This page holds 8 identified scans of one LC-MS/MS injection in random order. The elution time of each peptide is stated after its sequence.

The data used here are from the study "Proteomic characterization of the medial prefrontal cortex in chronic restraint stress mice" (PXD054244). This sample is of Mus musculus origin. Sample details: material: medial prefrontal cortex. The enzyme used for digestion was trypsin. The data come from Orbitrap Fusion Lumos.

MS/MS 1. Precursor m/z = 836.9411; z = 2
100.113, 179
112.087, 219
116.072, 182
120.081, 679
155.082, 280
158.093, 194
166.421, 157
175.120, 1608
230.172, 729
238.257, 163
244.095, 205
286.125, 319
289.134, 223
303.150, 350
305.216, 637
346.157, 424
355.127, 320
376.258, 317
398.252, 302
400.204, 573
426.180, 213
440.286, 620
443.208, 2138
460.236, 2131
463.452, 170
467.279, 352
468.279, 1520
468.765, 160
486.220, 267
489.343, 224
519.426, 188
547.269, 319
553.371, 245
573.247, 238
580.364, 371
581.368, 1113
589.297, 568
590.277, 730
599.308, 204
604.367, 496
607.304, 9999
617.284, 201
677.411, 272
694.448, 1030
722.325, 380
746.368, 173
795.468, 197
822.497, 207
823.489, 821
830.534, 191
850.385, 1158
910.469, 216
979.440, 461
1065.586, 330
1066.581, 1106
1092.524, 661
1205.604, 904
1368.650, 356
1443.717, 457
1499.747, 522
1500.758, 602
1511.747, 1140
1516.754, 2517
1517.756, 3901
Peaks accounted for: 175.12 is y1 +R; 460.24 is y4 +PGM; 607.30 is y5 +F; 722.33 is y6 +D; 850.39 is y7 +Q; 979.44 is y8 +E; 1092.52 is y9 +L; 1205.60 is y10 +L; 468.28 is b1 +(tmtpro)-Y; 581.37 is b2 +L; 694.45 is b3 +L; 823.49 is b4 +E; 1066.58 is b6 +QD; 158.09 is y1-NH3; 289.13 is y2-NH3; 346.16 is y3-NH3; 443.21 is y4-NH3; 590.28 is y5-NH3; 440.29 is a1; 553.37 is a2; 155.08 is internal PG; 244.10 is internal QD; 286.13 is internal PGM; 486.22 is internal LEQD; 112.09 is imm(R-NH3); 120.08 is imm(F); 305.22 is whole tag
Hits:
  (tmtpro)-YLLEQDFPGMR (very high, 99%)
RT (min): 49.5

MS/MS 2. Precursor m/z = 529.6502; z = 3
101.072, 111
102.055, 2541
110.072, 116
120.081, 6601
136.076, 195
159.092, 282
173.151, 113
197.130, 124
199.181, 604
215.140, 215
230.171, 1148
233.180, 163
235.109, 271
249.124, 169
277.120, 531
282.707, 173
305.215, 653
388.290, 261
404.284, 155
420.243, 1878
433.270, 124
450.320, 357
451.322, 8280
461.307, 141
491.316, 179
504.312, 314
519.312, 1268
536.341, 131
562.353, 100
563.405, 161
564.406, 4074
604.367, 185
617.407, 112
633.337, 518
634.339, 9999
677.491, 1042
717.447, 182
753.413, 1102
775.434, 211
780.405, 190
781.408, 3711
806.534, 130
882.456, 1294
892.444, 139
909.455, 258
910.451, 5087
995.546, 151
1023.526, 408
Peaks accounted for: 451.32 is y1 +K(tmtpro); 564.41 is y2 +I; 282.71 is y2(2+); 677.49 is y3 +L; 806.53 is y4 +E; 420.24 is b1 +(tmtpro)-D; 519.31 is b2 +V; 634.34 is b3 +D; 781.41 is b4 +F; 910.45 is b5 +E; 892.44 is b5-H2O; 491.32 is a2; 753.41 is a4; 882.46 is a5; 249.12 is internal FE-CO; 277.12 is internal FE; 102.06 is imm(E); 120.08 is imm(F); 305.22 is whole tag
Hits:
  (tmtpro)-DVDFELIK(tmtpro) (very high, 99%)
RT (min): 47.3

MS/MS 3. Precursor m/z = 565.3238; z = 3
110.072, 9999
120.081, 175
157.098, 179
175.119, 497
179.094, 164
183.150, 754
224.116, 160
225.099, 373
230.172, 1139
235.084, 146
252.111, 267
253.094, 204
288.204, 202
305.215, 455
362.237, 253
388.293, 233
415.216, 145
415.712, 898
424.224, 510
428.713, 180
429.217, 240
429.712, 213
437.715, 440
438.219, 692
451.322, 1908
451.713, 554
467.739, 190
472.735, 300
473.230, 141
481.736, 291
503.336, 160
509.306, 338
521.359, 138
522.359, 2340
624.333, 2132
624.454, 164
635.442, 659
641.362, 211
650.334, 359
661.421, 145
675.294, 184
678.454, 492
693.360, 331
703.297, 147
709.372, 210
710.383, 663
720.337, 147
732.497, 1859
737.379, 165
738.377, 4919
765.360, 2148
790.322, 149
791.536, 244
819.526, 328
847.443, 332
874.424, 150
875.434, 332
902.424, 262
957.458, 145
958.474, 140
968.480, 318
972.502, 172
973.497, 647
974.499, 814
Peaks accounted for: 451.32 is y1 +K(tmtpro); 522.36 is y2 +A; 635.44 is y3 +I; 732.50 is y4 +P; 819.53 is y5 +S; 362.24 is b1 +(tmtpro)-G; 509.31 is b2 +F; 624.33 is b3 +D; 738.38 is b4 +N; 875.43 is b5 +H; 438.22 is b5(2+); 481.74 is b6(2+) +S; 429.22 is b5-H2O(2+); 429.71 is b5-NH3(2+); 472.74 is b6-H2O(2+); 473.23 is b6-NH3(2+); 710.38 is a4; 847.44 is a5; 224.12 is internal NH-CO; 225.10 is internal HS; 252.11 is internal NH; 110.07 is imm(H); 120.08 is imm(F); 305.22 is whole tag
Hits:
  (tmtpro)-GFDNHSPIAK(tmtpro) (very high, 99%)
RT (min): 27.7

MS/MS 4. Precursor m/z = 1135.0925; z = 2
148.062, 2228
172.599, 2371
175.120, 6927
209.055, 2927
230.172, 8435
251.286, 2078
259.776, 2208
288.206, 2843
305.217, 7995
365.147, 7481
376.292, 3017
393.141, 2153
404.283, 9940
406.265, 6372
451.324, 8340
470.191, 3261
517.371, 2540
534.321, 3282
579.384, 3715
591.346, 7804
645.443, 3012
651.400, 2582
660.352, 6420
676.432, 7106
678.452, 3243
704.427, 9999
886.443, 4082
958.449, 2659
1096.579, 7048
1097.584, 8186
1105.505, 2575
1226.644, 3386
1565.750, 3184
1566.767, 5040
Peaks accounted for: 175.12 is y1 +R; 288.21 is y2 +I; 660.35 is y5 +GWE; 886.44 is y7 +PE; 1096.58 is y9 +PL; 1565.75 is y13; 406.27 is b1 +(tmtpro)-T; 534.32 is b2 +Q; 591.35 is b3 +G; 704.43 is b4 +L; 676.43 is a4; 470.19 is internal PNEE; 305.22 is whole tag; 1097.58 is y9+i; 1566.77 is y13+i
Hits:
  (tmtpro)-TQGLPNEEPLPEGWEIR (very high, 99%)
RT (min): 45.9

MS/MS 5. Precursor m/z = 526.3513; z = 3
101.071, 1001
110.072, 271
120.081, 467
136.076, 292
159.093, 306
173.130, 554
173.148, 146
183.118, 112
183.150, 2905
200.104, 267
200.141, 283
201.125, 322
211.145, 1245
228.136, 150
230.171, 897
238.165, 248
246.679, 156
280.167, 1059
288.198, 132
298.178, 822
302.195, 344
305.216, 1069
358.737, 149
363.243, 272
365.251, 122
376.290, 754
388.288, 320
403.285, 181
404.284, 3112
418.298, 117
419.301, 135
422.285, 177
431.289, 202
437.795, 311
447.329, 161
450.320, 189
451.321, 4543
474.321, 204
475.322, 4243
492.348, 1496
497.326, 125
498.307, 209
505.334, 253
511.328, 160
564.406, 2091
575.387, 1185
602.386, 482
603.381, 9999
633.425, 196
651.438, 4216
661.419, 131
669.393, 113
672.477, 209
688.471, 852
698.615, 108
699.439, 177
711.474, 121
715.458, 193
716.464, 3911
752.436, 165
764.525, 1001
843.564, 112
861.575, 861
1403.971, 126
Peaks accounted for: 451.32 is y1 +K(tmtpro); 564.41 is y2 +L; 651.44 is y3 +S; 764.53 is y4 +L; 861.58 is y5 +P; 431.29 is y5(2+); 404.28 is b1 +(tmtpro)-V; 475.32 is b2 +A; 603.38 is b3 +Q; 716.46 is b4 +L; 633.43 is y3-H2O; 843.56 is y5-H2O; 422.29 is y5-H2O(2+); 699.44 is b4-NH3; 376.29 is a1; 447.33 is a2; 575.39 is a3; 688.47 is a4; 173.13 is internal LS-CO; 183.15 is internal LP-CO; 200.10 is internal AQ; 201.13 is internal LS; 211.15 is internal LP; 280.17 is internal PLS-H2O; 298.18 is internal PLS; 101.07 is imm(Q); 305.22 is whole tag
Hits:
  (tmtpro)-VAQLPLSLK(tmtpro) (very high, 99%)
RT (min): 45.8

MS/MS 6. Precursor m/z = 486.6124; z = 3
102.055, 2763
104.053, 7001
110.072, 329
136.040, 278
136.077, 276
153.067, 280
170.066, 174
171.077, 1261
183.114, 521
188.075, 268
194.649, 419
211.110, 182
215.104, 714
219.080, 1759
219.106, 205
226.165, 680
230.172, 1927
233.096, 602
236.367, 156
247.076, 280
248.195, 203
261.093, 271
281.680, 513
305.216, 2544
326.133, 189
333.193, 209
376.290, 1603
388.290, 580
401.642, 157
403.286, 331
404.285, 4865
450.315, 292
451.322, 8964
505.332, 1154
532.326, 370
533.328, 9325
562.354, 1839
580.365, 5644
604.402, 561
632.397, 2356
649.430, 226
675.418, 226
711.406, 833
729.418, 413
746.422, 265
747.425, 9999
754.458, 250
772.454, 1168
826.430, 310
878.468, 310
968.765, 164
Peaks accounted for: 451.32 is y1 +K(tmtpro); 226.17 is y1(2+); 580.37 is y2 +E; 711.41 is y3 +M; 826.43 is y4 +D; 404.29 is b1 +(tmtpro)-V; 533.33 is b2 +E; 632.40 is b3 +V; 747.43 is b4 +D; 878.47 is b5 +M; 562.35 is y2-H2O; 281.68 is y2-H2O(2+); 729.42 is b4-H2O; 376.29 is a1; 505.33 is a2; 604.40 is a3; 215.10 is internal VD; 219.08 is internal DM-CO; 233.10 is internal ME-CO; 247.08 is internal DM; 261.09 is internal ME; 102.06 is imm(E); 104.05 is imm(M); 305.22 is whole tag
Hits:
  (tmtpro)-VEVDMEK(tmtpro) (very high, 99%)
RT (min): 34.0

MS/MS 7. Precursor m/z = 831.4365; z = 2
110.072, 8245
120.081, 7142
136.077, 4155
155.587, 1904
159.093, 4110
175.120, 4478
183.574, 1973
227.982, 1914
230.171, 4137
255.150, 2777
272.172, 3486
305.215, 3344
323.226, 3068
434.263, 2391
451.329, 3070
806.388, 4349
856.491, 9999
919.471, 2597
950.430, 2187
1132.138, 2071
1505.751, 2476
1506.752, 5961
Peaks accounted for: 175.12 is y1 +R; 272.17 is y2 +P; 856.49 is y6; 434.26 is b1 +(tmtpro)-E; 806.39 is b4 +QED; 919.47 is b5 +L; 159.09 is imm(W); 305.22 is whole tag
Hits:
  (tmtpro)-EQEDLWVWPR (very high, 99%)
RT (min): 50.6

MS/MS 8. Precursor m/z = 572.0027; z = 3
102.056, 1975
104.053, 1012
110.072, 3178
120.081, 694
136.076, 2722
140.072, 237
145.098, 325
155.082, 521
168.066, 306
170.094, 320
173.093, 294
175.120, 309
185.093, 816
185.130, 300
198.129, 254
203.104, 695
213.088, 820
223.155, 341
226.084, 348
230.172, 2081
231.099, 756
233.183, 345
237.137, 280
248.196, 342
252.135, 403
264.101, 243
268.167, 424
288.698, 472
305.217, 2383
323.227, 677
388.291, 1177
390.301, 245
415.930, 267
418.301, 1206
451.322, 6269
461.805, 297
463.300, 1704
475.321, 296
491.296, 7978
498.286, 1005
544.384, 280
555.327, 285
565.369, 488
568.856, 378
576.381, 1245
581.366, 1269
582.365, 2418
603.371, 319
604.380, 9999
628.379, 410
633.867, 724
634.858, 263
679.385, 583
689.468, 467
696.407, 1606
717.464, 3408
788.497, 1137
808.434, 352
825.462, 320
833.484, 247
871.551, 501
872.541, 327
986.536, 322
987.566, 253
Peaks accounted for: 451.32 is y1 +K(tmtpro); 582.37 is y2 +M; 696.41 is y3 +N; 491.30 is b1 +(tmtpro)-W; 604.38 is b2 +I; 717.46 is b3 +I; 788.50 is b4 +A; 679.39 is y3-NH3; 463.30 is a1; 576.38 is a2; 689.47 is a3; 145.10 is internal AT-CO; 155.08 is internal AT-H2O; 173.09 is internal AT; 185.13 is internal IA; 203.10 is internal TE-CO; 213.09 is internal TE-H2O; 231.10 is internal TE; 102.06 is imm(E); 104.05 is imm(M); 305.22 is whole tag
Hits:
  (tmtpro)-WIIATENMK(tmtpro) (very high, 99%)
RT (min): 47.5